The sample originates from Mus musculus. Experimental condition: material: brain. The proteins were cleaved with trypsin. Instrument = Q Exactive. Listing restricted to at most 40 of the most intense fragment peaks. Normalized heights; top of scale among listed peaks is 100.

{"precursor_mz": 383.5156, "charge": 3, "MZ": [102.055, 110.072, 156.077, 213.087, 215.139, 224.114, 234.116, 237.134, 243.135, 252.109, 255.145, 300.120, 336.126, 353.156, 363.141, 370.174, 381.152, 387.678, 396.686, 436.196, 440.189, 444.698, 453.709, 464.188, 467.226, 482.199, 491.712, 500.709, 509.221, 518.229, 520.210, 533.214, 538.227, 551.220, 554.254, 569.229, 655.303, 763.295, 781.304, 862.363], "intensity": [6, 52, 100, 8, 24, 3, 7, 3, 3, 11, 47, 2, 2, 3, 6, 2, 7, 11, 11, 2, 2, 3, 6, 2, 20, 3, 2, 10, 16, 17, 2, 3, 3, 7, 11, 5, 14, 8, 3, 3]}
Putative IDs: {"LENHTSPDVH": "99%"}
Chemical formula: C48H73N15O18
Theoretical neutral mass: 1147.5258 Da
Backbone bonds with an ion: 9 of 9
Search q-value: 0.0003
Species: Mus musculus
Peptide ends: one end was not made by the enzyme
Stretches of unproven order: none
Fragment ions: 102.055 (imm. E), 110.072 (imm. H), 156.077 (y1), 213.087 (int(PD)), 215.139 (a2), 224.114 (int(NH-CO)), 234.116 (y4++), 237.134 (y2-H2O), 243.135 (b2), 252.109 (int(NH)), 255.145 (y2), 300.120 (int(SPD)), 353.156 (int(NHT)), 363.141 (int(ENH-H2O)), 370.174 (y3), 381.152 (int(ENH)), 387.678 (y7-H2O++), 396.686 (y7++), 440.189 (int(NHTS)), 444.698 (y8-H2O++), 453.709 (y8++), 467.226 (y4), 482.199 (int(ENHT)), 509.221 (y9-H2O++), 518.229 (y9++), 554.254 (y5), 655.303 (y6)